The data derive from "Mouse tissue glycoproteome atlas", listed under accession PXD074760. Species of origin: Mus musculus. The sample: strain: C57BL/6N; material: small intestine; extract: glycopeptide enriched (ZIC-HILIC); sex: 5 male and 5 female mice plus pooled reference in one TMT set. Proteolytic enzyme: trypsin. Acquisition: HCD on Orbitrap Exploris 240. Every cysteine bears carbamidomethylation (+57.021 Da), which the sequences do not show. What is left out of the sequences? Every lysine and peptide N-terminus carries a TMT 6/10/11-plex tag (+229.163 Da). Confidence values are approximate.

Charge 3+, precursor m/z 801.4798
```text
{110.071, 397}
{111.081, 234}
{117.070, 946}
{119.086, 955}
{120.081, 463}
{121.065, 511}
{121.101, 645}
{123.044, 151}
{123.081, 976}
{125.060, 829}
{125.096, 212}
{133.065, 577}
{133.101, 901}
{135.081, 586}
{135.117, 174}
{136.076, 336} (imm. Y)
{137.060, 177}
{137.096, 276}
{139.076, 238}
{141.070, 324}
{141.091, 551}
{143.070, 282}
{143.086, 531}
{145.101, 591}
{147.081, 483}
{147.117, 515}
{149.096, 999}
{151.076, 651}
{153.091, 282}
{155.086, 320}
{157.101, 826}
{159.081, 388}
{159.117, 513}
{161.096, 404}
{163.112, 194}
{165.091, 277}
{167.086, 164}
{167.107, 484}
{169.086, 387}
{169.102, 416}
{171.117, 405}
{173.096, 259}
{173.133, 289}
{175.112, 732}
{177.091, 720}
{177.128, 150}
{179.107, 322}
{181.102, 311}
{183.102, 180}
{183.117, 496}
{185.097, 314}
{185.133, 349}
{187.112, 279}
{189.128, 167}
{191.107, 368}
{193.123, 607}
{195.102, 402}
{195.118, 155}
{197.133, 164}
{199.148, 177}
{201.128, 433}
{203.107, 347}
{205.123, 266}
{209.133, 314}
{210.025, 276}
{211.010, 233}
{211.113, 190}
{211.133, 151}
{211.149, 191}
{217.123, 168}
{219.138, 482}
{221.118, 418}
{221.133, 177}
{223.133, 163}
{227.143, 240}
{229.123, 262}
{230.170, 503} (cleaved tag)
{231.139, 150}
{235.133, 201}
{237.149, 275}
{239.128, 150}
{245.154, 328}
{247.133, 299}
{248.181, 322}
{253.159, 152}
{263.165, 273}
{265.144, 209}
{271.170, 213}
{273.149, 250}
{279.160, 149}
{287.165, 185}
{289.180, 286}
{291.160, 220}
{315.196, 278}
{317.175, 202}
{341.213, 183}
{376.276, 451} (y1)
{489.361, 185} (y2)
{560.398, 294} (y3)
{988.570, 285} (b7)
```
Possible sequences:
* LYPSLANIQEVSANIAIK (prob. 0.60)
* QPRTSLSTALSSGLERLK (prob. 0.05)
Another sequence also explains some of the peaks.
Measured neutral mass: 2401.418 Da